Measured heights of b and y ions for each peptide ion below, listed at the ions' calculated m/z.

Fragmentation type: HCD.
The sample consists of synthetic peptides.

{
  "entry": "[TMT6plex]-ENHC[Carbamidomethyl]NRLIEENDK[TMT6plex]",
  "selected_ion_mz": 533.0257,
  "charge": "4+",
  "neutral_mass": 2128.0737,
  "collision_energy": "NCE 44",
  "mass_to_charge": [303.176,305.661,347.501,359.213,376.276,385.196,385.676,422.891,442.698,465.905,473.256,491.303,507.263,520.748,577.290,605.346,610.315,633.832,680.375,698.354,734.388,760.390,762.875,770.345,863.431,884.388],
  "intensity": [0.040,0.150,0.600,0.440,1.000,0.100,0.080,0.050,0.090,0.030,0.750,0.450,0.080,0.700,0.260,0.200,0.170,0.170,0.040,0.170,0.060,0.030,0.060,0.020,0.030,0.030],
  "ion": ["y3^2","b3^2","b6^3","b1","y1","b7^3","b4^2","b8^3","b5^2","b9^3","b2","y2","y10^3","b6^2","b7^2","y3","b3","b8^2","y9^2","b9^2","y4","y10^2","b10^2","b4","y5","b5"]
}

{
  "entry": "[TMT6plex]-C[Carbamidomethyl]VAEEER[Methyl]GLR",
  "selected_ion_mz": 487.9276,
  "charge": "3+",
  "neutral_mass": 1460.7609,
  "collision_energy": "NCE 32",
  "mass_to_charge": [175.119,258.174,322.696,345.224,387.217,390.201,489.269,536.791,559.279,560.306,587.790,644.332,689.349,818.392,947.434],
  "intensity": [0.190,0.190,1.000,0.100,0.280,0.140,0.200,0.100,0.050,0.180,0.110,0.250,0.280,0.370,0.090],
  "ion": ["y1","y4^2","y5^2","y3","y6^2","b1","b2","y9^2","b7^2","b3","b8^2","b9^2","b4","b5","b6"]
}

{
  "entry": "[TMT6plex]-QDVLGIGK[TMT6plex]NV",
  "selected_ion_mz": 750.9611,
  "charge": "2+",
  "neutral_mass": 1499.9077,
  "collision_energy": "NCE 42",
  "mass_to_charge": [358.229,473.256,572.324,589.387,635.400,646.409,685.408,692.422,742.430,759.493,816.514,855.514,929.598,1028.667,1143.693],
  "intensity": [0.230,1.000,0.310,0.060,0.030,0.190,0.150,0.020,0.240,0.050,0.140,0.070,0.090,0.040,0.020],
  "ion": ["b1","b2","b3","y3","b8^2","y4","b4","b9^2","b5","y5","y6","b6","y7","y8","y9"]
}

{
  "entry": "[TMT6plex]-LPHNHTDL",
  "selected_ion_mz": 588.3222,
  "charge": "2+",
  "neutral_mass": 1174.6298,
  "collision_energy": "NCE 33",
  "mass_to_charge": [343.254,346.208,414.738,440.307,465.261,485.235,522.775,577.366,599.278,691.409,833.390],
  "intensity": [0.670,0.330,0.640,0.090,0.400,0.230,1.000,0.380,0.120,0.630,0.120],
  "ion": ["b1","b4^2","b5^2","b2","b6^2","y4","b7^2","b3","y5","b4","y7"]
}

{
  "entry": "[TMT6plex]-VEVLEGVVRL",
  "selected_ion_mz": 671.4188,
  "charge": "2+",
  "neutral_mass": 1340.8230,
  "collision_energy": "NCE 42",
  "mass_to_charge": [132.102,272.184,288.203,329.239,387.271,458.281,486.340,543.361,557.350,605.871,670.434,672.404,785.488,799.476,856.498,884.556,955.566,1013.599,1054.635],
  "intensity": [0.020,0.030,0.090,0.480,0.070,0.720,0.040,0.610,0.710,0.140,0.570,0.190,0.130,0.390,1.000,0.260,0.310,0.320,0.120],
  "ion": ["y1","y5^2","y2","b1","y3","b2","y4","y5","b3","b9^2","b4","y6","y7","b5","b6","y8","b7","y9","b8"]
}

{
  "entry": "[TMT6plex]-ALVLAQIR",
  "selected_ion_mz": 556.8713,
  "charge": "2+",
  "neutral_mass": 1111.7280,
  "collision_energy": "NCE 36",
  "mass_to_charge": [175.119,288.203,301.207,414.291,416.262,487.299,513.360,600.383,626.444,697.481,699.451,812.535,825.540,938.624],
  "intensity": [0.800,0.100,0.560,0.540,0.060,0.160,0.930,0.320,1.000,0.830,0.380,0.530,0.760,0.160],
  "ion": ["y1","y2","b1","b2","y3","y4","b3","y5","b4","b5","y6","y7","b6","b7"]
}

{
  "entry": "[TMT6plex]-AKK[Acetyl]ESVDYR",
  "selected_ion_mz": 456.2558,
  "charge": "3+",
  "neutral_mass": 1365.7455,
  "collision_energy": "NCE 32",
  "mass_to_charge": [175.119,300.208,301.207,338.182,364.729,408.245,429.302,453.209,457.779,469.733,515.293,533.780,552.278,599.408,639.310,728.450,768.352,938.458],
  "intensity": [0.110,0.280,0.040,1.000,0.120,0.090,0.350,0.170,0.030,0.030,0.290,0.060,0.100,0.050,0.380,0.030,0.220,0.010],
  "ion": ["y1","b3^2","b1","y2","b4^2","b5^2","b2","y3","b6^2","y7^2","b7^2","y8^2","y4","b3","y5","b4","y6","y7"]
}

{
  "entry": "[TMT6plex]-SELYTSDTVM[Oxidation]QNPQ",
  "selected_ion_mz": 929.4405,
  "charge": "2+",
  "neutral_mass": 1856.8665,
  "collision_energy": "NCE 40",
  "mass_to_charge": [147.076,244.129,317.202,358.172,446.245,559.329,722.392,823.440,910.472,1025.499,1126.547,1225.615],
  "intensity": [0.350,1.000,0.080,0.030,0.390,0.430,0.350,0.190,0.090,0.420,0.150,0.060],
  "ion": ["y1","y2","b1","y3","b2","b3","b4","b5","b6","b7","b8","b9"]
}

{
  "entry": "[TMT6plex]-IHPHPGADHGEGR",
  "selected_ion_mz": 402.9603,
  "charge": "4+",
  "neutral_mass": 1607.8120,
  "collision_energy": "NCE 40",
  "mass_to_charge": [175.119,232.140,240.660,278.135,299.139,335.649,343.254,344.825,357.716,361.183,371.167,399.678,418.204,434.753,448.204,470.272,480.313,527.785,555.263,577.366,670.290,714.425,741.327,798.349,895.402],
  "intensity": [0.150,0.390,0.070,0.260,0.010,0.100,0.930,0.020,0.080,0.080,0.040,0.090,0.800,0.030,0.080,0.010,1.000,0.030,0.590,0.030,0.130,0.070,0.050,0.140,0.020],
  "ion": ["y1","y2","b2^2","y5^2","y9^3","y6^2","b1","y10^3","b4^2","y3","y7^2","y8^2","y4","b6^2","y9^2","b7^2","b2","b8^2","y5","b3","y6","b4","y7","y8","y9"]
}

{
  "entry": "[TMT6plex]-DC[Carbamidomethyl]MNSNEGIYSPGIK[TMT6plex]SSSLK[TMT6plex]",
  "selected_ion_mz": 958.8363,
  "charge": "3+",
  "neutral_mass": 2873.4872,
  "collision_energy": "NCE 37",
  "mass_to_charge": [345.197,376.276,489.360,505.228,554.361,576.392,636.268,639.413,663.424,687.940,731.456,750.311,750.456,812.987,837.343,898.040,951.386,962.561,1080.429,1107.714,1137.450,1250.534,1277.819,1374.872,1413.598,1500.630],
  "intensity": [0.460,0.570,0.160,0.310,0.190,0.070,0.200,0.060,0.150,1.000,0.340,0.260,0.390,0.160,0.150,0.110,0.140,0.080,0.170,0.120,0.370,0.230,0.080,0.210,0.090,0.060],
  "ion": ["b1","y1","y2","b2","y6^2","y3","b3","y8^2","y4","y9^2","y10^2","b4","y5","y11^2","b5","y13^2","b6","y14^2","b7","y6","b8","b9","y8","y9","b10","b11"]
}

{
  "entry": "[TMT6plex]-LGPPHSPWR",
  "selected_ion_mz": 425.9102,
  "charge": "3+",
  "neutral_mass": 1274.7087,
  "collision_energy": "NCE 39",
  "mass_to_charge": [175.119,343.254,361.198,366.224,400.276,409.740,458.251,497.328,545.283,682.342,779.395],
  "intensity": [0.100,0.040,0.020,0.020,1.000,0.010,0.120,0.050,0.150,0.060,0.040],
  "ion": ["y1","b1","y2","b5^2","b2","b6^2","y3","b3","y4","y5","y6"]
}